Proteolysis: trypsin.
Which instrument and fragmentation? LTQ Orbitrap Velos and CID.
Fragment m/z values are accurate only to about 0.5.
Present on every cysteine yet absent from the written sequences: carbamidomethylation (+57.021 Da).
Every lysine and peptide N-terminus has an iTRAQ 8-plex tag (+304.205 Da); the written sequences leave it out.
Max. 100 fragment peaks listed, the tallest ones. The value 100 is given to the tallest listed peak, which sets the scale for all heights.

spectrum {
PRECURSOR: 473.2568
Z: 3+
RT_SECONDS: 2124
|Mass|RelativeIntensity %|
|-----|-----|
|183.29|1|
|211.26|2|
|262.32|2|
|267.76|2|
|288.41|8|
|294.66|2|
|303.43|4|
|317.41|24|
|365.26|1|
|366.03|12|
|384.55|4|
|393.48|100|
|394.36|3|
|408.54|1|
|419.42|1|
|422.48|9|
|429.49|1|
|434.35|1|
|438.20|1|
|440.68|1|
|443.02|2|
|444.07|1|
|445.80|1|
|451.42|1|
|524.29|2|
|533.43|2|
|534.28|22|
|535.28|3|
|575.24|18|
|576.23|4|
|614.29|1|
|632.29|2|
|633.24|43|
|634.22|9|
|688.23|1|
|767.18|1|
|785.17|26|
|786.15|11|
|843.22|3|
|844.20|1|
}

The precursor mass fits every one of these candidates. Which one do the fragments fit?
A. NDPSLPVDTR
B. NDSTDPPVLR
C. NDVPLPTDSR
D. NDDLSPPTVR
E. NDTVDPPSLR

C.

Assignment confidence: 99%
Fragment ions:
mz,ion
262.32,y2
288.41,y5²⁺
317.41,b3²⁺
366.03,b4²⁺
393.48,y7²⁺
422.48,b5²⁺
534.28,b2
535.28,b2 isotope
575.24,y5
576.23,y5 isotope
633.24,b3
634.22,b3 isotope
785.17,y7
786.15,y7 isotope